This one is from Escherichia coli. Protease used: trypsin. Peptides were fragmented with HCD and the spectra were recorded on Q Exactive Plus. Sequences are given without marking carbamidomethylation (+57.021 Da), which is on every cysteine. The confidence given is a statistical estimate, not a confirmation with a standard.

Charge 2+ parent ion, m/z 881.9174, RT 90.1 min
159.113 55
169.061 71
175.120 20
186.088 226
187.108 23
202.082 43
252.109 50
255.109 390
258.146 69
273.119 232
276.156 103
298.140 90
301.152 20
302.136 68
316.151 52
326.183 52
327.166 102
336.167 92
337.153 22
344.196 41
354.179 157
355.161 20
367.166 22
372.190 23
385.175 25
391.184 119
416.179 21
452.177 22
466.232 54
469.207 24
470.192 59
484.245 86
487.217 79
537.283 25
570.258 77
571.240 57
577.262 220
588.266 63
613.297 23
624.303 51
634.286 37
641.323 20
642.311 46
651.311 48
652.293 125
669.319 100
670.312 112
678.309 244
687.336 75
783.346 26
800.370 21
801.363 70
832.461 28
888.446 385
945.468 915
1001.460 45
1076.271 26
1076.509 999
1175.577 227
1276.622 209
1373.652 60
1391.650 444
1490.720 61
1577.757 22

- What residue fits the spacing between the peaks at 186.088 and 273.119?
  The residue matching the gap of 87.031 is serine (S), residue mass 87.032.

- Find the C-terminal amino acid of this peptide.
  Lysine, K.

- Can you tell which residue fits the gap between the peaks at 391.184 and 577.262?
  The match is tryptophan (W): gap 186.078, residue mass 186.079.

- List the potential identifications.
  ANSVDTVMGPLTWDEK
Estimated confidence: 0.99

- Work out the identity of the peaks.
  159.113  int. SV-CO
169.061  b2-NH3
186.088  b2
187.108  int. SV
202.082  int. NS
255.109  b3-H2O
258.146  y2-H2O
273.119  b3
276.156  y2
298.140  int. VDT-H2O
301.152  int. NSV
302.136  int. SVD
316.151  int. VDT
344.196  a4
354.179  b4-H2O
355.161  b4-NH3
372.190  b4
391.184  y3
416.179  int. NSVD
469.207  b5-H2O
470.192  b5-NH3
487.217  b5
571.240  b6-NH3
577.262  y4
588.266  b6
613.297  int. PLTWD
669.319  b7-H2O
678.309  y5
687.336  b7
888.446  y7
945.468  y8
1076.509  y9
1175.577  y10
1276.622  y11
1373.652  y12-H2O
1391.650  y12
1490.720  y13
1577.757  y14

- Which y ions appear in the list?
  y2, y3, y4, y5, y7, y8, y9, y10, y11, y12, y13 and y14.

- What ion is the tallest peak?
  m/z 1076.509 is identified as y9, representing the last 9 residues (MGPLTWDEK), charge 1+.

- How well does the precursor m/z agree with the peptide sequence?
  m/z calculated: 881.9195. Resulting error: -2.3 ppm.

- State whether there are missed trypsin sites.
  None.